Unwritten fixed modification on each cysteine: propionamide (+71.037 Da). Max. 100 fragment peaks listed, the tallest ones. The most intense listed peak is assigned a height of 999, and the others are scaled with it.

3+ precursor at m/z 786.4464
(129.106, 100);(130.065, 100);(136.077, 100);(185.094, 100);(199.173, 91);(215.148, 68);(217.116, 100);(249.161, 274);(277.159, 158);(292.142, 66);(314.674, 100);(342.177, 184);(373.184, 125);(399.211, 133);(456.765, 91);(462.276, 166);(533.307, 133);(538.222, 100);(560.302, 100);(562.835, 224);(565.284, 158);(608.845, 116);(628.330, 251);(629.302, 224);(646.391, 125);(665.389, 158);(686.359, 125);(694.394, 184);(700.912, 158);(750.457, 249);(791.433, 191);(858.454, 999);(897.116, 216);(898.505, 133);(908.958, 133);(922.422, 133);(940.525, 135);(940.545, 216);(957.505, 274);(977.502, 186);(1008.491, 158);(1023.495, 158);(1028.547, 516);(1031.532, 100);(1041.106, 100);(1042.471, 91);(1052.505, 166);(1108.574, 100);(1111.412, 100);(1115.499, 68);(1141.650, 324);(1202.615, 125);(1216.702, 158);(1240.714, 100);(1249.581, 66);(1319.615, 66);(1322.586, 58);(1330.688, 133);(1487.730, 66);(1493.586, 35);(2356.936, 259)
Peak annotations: y8 = 858.454, y10 = 1028.547, y11 = 1141.650, a2 = 249.161, y20 3+ = 694.394, b2 = 277.159, b12 2+ = 665.389, b13 2+ = 700.912, b11 = 1216.702, b11 2+ = 608.845, Imm-Y = 136.077, y20 2+ = 1041.106, y12 = 1240.714, int PGH = 292.142
Top hit: YLPGHKLPPNVLAVPDLAESVK (90%)
Modified residues: none; Theoretical neutral mass: 2356.3155 Da; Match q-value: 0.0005; Observed mass: 2356.317 Da; Stretches of unproven order: Y1-L2, P3-N10, P15-K22

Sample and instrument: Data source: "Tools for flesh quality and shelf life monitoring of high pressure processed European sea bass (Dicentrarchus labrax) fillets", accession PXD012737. Source species: Dicentrarchus labrax. The study tests how high pressure processing (600 MPa, 25 °C, 5 min) affects the quality and shelf life of European sea bass fillets stored at 2 °C, compared with unprocessed control fillets. Label-free SWATH-MS proteomics was run on pooled myofibrillar and sarcoplasmic protein extracts from control and processed fillets after short-term and long-term storage. Sample details: run type: pooled QC. Digest: trypsin. The mass spectrometer used for acquisition was TripleTOF 5600.